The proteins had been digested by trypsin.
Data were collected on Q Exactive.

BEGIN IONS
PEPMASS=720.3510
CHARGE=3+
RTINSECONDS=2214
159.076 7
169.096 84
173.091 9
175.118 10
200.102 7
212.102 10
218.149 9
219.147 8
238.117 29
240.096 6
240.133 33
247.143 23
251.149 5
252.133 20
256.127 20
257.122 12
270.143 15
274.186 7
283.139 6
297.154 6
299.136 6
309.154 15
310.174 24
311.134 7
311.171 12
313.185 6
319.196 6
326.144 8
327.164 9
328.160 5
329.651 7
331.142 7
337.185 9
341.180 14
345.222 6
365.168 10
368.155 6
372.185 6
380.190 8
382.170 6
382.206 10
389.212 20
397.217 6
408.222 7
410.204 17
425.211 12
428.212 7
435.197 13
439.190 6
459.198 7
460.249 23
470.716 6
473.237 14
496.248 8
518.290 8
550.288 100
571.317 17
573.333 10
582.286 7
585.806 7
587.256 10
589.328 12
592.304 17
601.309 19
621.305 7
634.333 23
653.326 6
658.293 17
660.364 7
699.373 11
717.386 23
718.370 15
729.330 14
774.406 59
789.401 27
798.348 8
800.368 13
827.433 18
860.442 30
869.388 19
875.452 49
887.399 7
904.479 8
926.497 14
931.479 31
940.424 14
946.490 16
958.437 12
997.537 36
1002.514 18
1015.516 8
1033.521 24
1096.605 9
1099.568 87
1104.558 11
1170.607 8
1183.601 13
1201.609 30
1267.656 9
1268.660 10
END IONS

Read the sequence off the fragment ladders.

The neutral mass is 2158.031 Da for the 3+ precursor at m/z 720.3510.

y ions in order from the C-terminus, measured from water plus a proton (19.018):
y2 218.149: +199.131 = maybe A + K; order not shown
y4 389.212: +171.063 = maybe G + N; order not shown
y5 460.249: +71.037 = A
y6 573.333: +113.084 = L/I
y7 660.364: +87.031 = S
y8 717.386: +57.022 = G
y9 774.406: +57.020 = G
y10 875.452: +101.046 = T
y11 946.490: +71.038 = A
y12 1033.521: +87.031 = S
y13 1104.558: +71.037 = A
y14 1201.609: +97.051 = P
What remains between the final y ion and the whole peptide (MH+)? 957.43 = an unassigned stretch

b ions, from the N-terminus, starting at a proton (1.007):
b? 331.142: +330.135 = an unassigned stretch
b? 459.198: +128.056 = Q
b? 587.256: +128.058 = Q
b? 658.293: +71.037 = A
b? 729.330: +71.037 = A
b? 800.368: +71.038 = A
b? 887.399: +87.031 = S
b? 958.437: +71.038 = A

Reading, N- to C-terminus: (330.135 Da)QQAAASAPASATGGSLA(171.063 Da)(199.131 Da) (unresolved stretches are given as masses). I and L are not distinguished.

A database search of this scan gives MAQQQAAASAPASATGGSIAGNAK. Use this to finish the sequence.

- MAQ: calculated 330.136, observed 330.135
- GN: calculated 171.064, observed 171.063
- AK: calculated 199.132, observed 199.131
The whole peptide comes to 2158.044 Da, against 2158.031 measured.

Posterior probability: 0.90
Assignments:
- y2, 218.149
- int. SAP-H2O, 238.117
- int. APA, 240.133
- int. SAP, 256.127
- int. ASAP, 327.164
- int. AQQ, 328.160
- b3, 331.142
- y4-NH3, 372.185
- y4, 389.212
- int. PASAT, 428.212
- b4, 459.198
- y5, 460.249
- y6, 573.333
- b5, 587.256
- y14-H2O²⁺, 592.304
- y14²⁺, 601.309
- b6, 658.293
- y7, 660.364
- y8-H2O, 699.373
- y8, 717.386
- b7, 729.330
- y9, 774.406
- b8, 800.368
- b9-H2O, 869.388
- y10, 875.452
- b9, 887.399
- b10-H2O, 940.424
- y11, 946.490
- b10, 958.437
- y12-H2O, 1015.516
- y12, 1033.521
- y13, 1104.558
- y14-H2O, 1183.601
- y14, 1201.609